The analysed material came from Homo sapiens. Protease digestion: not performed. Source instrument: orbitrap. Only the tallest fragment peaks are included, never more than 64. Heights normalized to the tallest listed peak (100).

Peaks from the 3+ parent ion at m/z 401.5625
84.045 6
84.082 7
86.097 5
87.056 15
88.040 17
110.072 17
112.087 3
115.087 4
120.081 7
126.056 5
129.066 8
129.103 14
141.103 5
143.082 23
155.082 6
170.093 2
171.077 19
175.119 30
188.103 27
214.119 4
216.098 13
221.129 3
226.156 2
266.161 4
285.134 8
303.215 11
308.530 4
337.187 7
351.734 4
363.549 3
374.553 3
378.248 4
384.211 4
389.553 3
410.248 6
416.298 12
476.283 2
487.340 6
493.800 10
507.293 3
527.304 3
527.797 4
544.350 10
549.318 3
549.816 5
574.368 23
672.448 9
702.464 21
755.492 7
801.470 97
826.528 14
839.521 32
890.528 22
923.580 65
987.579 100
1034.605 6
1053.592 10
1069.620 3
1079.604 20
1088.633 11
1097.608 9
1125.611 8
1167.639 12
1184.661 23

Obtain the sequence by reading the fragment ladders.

Since the precursor at m/z 401.5625 has charge 3+, its neutral mass is 1201.666 Da.

Stepping through the y ions from the C-terminus, beginning from water plus a proton (19.018):
y1 175.119: +156.101 = R
y2 303.215: +128.096 = K
y3 416.298: +113.083 = L/I
y5 672.448: +256.150 = perhaps K + Q (order unknown)
y7 890.528: +218.080 = perhaps A + M(+15.99), or M + S (order unknown)
y8 987.579: +97.051 = P
y9 1088.633: +101.054 = T
MH+ - last y ion: 114.04 = N

So far the sequence reads NTP{218.080}{256.150}LKR, with masses in place of the unread parts. L stands for leucine or isoleucine, which have the same mass.

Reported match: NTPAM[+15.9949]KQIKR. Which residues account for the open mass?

218.080: AM[+15.9949], 218.073 by calculation
256.150: KQ, 256.154 by calculation
Peptide mass: 1201.660 Da (calculated).

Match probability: 99%
Peak annotations: 987.579 [y8], 923.580 [y8-CH4SO], 175.119 [y1], 188.103 [a2], 890.528 [y7], 87.056 [a1], 826.528 [y7-CH4SO], 216.098 [b2], 416.298 [y3], 1088.633 [y9], 303.215 [y2], 672.448 [y5], 755.492 [y6-CH4SO], 84.082 [imm K-NH3], 84.045 [imm Q-NH3], 410.248 [y6++], 86.097 [imm L/I], 378.248 [y6-CH4SO++], 112.087 [imm R-NH3], 363.549 [y9+++]